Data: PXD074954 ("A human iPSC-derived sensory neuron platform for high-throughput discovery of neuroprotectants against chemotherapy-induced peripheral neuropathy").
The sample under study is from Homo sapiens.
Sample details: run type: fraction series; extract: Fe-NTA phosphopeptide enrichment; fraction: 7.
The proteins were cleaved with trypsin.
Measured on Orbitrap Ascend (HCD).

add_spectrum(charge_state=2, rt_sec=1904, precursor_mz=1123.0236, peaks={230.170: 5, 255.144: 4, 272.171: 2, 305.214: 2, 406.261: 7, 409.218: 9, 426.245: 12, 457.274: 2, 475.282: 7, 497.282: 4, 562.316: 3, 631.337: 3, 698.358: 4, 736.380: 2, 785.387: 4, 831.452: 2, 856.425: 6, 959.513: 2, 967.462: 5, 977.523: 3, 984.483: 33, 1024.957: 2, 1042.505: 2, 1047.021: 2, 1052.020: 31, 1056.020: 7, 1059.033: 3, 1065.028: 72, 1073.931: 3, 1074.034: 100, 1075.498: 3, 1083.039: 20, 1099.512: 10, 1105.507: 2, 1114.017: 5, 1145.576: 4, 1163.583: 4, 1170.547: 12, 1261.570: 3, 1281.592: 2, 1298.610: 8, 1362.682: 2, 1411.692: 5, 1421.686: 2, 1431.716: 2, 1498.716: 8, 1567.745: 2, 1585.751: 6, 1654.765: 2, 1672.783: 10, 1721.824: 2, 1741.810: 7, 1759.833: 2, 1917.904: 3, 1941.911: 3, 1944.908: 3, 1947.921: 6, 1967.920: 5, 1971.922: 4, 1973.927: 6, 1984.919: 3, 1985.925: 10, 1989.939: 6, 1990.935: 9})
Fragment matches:
ion	m/z
y(2)	272.171
y(4)	426.245
y(5)	497.282
y(7)	698.358
y(8)	785.387
y(9)	856.425
y(10)	984.483
y(11)	1099.512
y(12)	1170.547
y(13)	1298.610
y(14)	1411.692
y(15)	1498.716
y(16)	1585.751
y(17)	1672.783
b(1)	406.261
b(7)	1075.498
b(9)	1261.570
y(2)-NH3	255.144
y(4)-NH3	409.218
y(10)-NH3	967.462
y(13)-NH3	1281.592
y(16)-H2O	1567.745
y(17)-H2O	1654.765
y(18)-H3PO4	1741.810
b(2)-H3PO4	475.282
b(3)-H3PO4	562.316
b(5)-H3PO4	736.380
b(7)-H3PO4	977.523
b(9)-H3PO4	1163.583
b(11)-H3PO4	1362.682
b(15)-H3PO4	1721.824
parent-H3PO4(2+)	1074.034
parent-H2O(2+)	1114.017
cleaved tag	305.214
Ranking:
#1 (+304.21)-TS(+79.97)SSSLQADQASSNAPGPR | probable
#2 (+304.21)-TSS(+79.97)SSLQADQASSNAPGPR | unlikely
Molecular formula: C81[13C]7H147N26[15N]2O38P
Monoisotopic mass: 2244.0344 Da
Bonds covered: 15 of 18
Measured neutral mass: 2244.033 Da